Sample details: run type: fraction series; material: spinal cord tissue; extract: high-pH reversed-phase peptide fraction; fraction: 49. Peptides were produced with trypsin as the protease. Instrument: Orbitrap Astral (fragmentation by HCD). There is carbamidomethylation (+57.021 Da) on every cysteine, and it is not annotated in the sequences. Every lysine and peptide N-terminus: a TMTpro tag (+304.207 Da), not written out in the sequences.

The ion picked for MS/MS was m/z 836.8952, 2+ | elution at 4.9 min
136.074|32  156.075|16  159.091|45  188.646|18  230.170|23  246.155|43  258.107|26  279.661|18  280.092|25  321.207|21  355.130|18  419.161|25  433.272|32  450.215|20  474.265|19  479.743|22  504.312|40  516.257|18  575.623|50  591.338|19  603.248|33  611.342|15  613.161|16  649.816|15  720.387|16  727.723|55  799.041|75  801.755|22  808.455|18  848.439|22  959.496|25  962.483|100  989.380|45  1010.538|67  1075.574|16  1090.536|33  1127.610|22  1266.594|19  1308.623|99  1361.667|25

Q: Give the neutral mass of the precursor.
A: Multiplying (m/z − 1.00728) by 2 gives a neutral mass of 1671.776 Da.

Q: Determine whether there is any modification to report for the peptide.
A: None to report.

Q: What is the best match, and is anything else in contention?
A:
1. QASEQNWANYSA [firm]

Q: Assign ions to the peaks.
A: b1 433.272; b2 504.312; b3 591.338; b4 720.387; b5 848.439; b6 962.483; immonium Y 136.074; immonium W 159.091

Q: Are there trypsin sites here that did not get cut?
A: None.

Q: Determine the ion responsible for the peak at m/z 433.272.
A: You are looking at b1 at m/z 433.272, which corresponds to the first residue (Q), charge 1+.

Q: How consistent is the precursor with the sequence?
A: Expected m/z 836.8980; deviation -3.3 ppm.